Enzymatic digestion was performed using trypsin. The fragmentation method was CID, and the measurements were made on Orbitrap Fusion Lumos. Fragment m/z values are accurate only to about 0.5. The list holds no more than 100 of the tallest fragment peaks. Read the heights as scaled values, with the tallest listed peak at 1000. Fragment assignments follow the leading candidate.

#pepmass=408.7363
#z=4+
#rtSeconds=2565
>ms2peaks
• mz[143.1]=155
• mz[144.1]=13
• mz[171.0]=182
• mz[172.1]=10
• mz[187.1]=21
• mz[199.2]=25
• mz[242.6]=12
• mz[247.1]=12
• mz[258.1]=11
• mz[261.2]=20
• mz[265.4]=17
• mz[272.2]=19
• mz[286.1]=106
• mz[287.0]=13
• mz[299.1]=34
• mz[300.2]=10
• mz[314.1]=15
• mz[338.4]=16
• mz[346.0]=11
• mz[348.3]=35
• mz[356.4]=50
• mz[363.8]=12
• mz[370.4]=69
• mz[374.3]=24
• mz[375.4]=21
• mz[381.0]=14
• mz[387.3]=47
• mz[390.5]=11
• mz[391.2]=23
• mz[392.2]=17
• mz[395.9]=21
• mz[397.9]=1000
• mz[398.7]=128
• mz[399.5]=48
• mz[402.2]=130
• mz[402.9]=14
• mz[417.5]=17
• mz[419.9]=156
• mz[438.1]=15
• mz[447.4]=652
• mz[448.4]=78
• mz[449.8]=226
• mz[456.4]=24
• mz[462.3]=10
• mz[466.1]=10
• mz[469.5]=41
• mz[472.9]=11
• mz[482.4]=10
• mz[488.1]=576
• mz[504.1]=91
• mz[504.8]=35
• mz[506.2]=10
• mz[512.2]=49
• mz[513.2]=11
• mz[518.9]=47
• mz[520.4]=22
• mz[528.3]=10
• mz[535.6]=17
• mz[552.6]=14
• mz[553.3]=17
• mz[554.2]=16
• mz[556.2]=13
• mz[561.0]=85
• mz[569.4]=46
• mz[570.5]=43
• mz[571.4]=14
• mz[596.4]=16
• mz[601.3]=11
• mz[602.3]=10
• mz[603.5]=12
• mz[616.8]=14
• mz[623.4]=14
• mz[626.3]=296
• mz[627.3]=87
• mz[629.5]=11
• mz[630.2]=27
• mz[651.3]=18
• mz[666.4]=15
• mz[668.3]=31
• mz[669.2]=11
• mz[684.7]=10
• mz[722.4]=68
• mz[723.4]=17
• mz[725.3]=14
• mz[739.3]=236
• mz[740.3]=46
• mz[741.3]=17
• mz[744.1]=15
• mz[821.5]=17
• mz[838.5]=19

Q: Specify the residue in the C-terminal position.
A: R, that is, arginine.

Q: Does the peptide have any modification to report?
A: No, nothing to report.

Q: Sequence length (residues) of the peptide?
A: Its length is 15 residues.

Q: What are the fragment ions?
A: 143.1 a2 | 171.0 b2 | 286.1 b3 | 348.3 y6^2 | 370.4 b7^2 | 397.9 y7^2 | 419.9 b8^2 | 447.4 y8^2 | 449.8 y12^3 | 488.1 y13^3 | 504.1 y9^2 | 512.2 b5 | 513.2 b5 isotope | 518.9 b10^2 | 561.0 y10^2 | 626.3 b6 | 627.3 b6 isotope | 739.3 b7 | 740.3 b7 isotope

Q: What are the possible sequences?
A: GLDPENLVVVVGHKR
Reliability: confident
Next best: none close

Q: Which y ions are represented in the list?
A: y6, y7, y8, y9, y10, y12 and y13.

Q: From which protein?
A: Bifunctional protein GlmU (glmU, A0A9X5LSL4), residues 51 to 65.